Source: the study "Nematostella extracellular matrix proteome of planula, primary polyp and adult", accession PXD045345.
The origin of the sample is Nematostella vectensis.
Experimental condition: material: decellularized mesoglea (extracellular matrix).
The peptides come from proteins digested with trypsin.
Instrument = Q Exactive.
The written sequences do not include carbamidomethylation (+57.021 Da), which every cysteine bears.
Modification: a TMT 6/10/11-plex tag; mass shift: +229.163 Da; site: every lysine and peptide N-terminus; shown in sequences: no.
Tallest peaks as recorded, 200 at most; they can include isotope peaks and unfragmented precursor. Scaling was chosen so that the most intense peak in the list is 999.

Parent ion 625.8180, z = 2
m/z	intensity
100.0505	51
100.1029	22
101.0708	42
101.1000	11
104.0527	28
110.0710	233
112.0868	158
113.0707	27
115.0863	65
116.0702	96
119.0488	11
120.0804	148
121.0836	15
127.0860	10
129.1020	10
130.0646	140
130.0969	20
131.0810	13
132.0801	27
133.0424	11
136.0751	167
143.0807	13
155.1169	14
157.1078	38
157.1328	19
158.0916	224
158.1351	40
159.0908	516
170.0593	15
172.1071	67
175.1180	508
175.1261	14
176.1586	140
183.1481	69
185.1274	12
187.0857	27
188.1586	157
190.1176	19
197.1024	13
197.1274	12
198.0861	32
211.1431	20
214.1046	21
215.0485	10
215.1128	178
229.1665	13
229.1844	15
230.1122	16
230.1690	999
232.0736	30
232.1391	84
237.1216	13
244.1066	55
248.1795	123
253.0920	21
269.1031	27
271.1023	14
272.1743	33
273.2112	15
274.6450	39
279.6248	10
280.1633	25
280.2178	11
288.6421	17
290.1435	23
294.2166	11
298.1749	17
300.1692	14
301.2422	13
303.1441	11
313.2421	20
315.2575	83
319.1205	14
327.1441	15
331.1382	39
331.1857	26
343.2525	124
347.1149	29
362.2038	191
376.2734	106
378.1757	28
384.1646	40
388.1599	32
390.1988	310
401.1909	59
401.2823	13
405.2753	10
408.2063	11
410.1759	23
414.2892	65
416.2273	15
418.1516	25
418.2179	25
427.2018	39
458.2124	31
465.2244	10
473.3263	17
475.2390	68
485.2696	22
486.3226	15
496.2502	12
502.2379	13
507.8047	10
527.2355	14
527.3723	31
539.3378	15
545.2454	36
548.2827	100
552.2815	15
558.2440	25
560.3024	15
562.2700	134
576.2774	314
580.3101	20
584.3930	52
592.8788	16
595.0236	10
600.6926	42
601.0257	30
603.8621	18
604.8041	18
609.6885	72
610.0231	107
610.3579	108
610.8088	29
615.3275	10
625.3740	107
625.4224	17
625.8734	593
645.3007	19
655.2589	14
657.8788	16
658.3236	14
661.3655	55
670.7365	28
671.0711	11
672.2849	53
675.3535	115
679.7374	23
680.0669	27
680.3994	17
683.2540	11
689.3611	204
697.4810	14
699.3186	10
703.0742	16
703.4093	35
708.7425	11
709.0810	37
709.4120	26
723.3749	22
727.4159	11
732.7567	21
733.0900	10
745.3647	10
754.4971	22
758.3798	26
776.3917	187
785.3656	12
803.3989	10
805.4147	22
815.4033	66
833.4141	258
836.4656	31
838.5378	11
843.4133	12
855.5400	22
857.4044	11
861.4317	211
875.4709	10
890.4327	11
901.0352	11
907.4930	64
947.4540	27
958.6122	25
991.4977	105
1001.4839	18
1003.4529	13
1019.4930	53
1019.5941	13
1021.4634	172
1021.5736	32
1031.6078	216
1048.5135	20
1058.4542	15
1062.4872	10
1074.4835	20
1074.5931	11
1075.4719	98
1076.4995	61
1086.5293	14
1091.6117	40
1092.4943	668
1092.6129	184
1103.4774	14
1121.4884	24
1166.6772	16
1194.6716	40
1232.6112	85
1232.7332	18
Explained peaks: 112.0868 = imm R-NH3, 133.0424 = imm C(cam), 157.1078 = y1-H2O, 158.0916 = y1-NH3, 159.0908 = imm W, 175.1180 = y1, 215.1128 = y2-NH3, 230.1690 = cleaved tag, 232.1391 = y2, 331.1382 = internal-SGW, 362.2038 = a1, 388.1599 = internal-SGWG, 390.1988 = b1, 401.1909 = y3-NH3, 418.2179 = y3, 458.2124 = y4-NH3, 475.2390 = y4, 545.2454 = y5-NH3, 548.2827 = a2, 562.2700 = y5, 576.2774 = b2, 658.3236 = y6-NH3, 661.3655 = a3, 675.3535 = y6, 689.3611 = b3, 758.3798 = b4-H2O, 776.3917 = b4, 805.4147 = a5, 815.4033 = b5-H2O, 833.4141 = b5, 861.4317 = y7, 991.4977 = a6, 1001.4839 = b6-H2O, 1019.4930 = b6
Suggested sequence: CWISGWGR (confidence 90%)
Modifications: only the fixed ones | Elemental formula: C54[13C]4H84N15[15N]O13S | Calculated monoisotopic mass: 1249.6229 Da | Explained intensity: 43% | Cleavages seen: 7 of 7 | Order not shown by the fragments: none